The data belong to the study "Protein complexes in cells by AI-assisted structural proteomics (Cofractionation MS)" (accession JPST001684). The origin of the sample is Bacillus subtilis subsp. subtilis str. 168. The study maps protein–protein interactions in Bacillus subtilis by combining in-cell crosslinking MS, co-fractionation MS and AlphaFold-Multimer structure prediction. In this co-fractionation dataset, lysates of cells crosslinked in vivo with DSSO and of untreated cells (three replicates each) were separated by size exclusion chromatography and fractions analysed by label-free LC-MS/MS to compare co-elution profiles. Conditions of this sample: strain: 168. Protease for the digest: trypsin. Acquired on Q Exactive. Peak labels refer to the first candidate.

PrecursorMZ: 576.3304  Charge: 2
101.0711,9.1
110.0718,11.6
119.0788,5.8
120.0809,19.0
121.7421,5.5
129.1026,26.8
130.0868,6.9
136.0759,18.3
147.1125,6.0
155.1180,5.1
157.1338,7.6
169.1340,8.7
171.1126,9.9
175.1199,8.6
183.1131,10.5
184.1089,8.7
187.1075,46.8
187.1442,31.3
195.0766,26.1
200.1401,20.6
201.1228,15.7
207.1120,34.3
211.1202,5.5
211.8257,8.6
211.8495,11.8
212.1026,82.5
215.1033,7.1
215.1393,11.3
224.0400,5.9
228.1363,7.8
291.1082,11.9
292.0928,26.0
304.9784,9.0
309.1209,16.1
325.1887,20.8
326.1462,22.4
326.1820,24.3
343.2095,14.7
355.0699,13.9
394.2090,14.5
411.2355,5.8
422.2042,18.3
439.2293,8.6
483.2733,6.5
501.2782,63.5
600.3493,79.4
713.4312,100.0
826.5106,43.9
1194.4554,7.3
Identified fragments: y3 at 343.2095, y5 at 501.2782, y6 at 600.3493, y7 at 713.4312, y8 at 826.5106, b2 at 212.1026, b3 at 326.1462, b4 at 439.2293, y3-NH3 at 326.1820, y5-H2O at 483.2733, b2-NH3 at 195.0766, b3-NH3 at 309.1209, b4-NH3 at 422.2042, a2 at 184.1089, a4 at 411.2355, int NI-CO at 200.1401, int NI at 228.1363, int PNI at 325.1887
Shortlist:
1. NPNIIVGTPGR[Methyl] (confidence 60%)